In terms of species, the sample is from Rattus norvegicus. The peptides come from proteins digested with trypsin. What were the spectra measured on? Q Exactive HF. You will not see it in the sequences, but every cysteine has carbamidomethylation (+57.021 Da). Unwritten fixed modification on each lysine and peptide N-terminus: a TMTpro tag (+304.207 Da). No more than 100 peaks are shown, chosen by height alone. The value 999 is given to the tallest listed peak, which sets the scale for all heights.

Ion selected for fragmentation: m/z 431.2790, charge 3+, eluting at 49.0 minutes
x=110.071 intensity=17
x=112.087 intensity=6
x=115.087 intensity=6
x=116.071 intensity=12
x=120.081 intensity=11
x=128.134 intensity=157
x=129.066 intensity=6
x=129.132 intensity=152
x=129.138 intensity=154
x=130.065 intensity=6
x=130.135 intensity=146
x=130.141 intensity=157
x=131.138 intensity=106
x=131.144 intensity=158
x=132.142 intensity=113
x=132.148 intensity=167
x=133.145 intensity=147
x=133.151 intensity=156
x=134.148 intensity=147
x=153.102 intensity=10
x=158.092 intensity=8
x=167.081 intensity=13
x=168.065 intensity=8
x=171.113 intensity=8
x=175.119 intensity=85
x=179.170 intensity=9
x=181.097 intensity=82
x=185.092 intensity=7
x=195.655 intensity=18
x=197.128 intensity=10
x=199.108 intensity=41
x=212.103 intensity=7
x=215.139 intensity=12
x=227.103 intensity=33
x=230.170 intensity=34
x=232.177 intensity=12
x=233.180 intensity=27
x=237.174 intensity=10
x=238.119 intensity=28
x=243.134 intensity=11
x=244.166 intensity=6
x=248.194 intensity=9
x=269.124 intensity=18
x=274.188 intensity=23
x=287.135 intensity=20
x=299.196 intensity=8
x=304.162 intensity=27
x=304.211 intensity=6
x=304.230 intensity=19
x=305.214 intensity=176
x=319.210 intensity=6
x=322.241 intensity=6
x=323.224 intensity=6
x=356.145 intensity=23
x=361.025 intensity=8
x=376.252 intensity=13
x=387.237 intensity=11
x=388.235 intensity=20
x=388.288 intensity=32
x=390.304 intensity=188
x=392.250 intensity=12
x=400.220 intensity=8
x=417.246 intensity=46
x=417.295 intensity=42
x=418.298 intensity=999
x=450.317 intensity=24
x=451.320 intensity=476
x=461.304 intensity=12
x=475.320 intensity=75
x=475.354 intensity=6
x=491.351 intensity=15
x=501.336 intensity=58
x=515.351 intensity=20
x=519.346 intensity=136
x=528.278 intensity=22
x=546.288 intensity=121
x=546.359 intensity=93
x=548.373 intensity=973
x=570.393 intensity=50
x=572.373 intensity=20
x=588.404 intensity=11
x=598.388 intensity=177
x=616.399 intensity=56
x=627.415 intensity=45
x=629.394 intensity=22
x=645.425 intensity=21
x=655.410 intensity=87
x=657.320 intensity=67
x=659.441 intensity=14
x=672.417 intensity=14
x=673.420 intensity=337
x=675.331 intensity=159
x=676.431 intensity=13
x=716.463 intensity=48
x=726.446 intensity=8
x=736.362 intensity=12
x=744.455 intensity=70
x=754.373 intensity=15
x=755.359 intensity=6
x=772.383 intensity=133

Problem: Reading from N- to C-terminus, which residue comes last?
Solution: Lysine, written K.

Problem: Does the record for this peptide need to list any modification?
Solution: No.

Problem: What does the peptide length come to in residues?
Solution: It has 7 residues.

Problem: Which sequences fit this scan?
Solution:
1. LPTGAPK (99%)

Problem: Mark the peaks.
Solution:
  418.30 b1
  548.37 y2
  451.32 y1
  673.42 b4
  390.30 a1
  598.39 b3-H2O
  305.21 cleaved tag
  132.15 reporter
  131.14 reporter
  128.13 reporter
  130.14 reporter
  133.15 reporter
  129.14 reporter
  129.13 reporter
  133.15 reporter
  134.15 reporter
  130.14 reporter
  132.14 reporter
  131.14 reporter
  655.41 b4-H2O
  181.10 internal PT-H2O
  744.46 b5
  616.40 b3
  716.46 a5
  199.11 internal PT
  645.43 a4
  515.35 b2
  676.43 y4
  588.40 a3
  171.11 internal PT-CO
  726.45 b5-H2O
  129.07 internal GA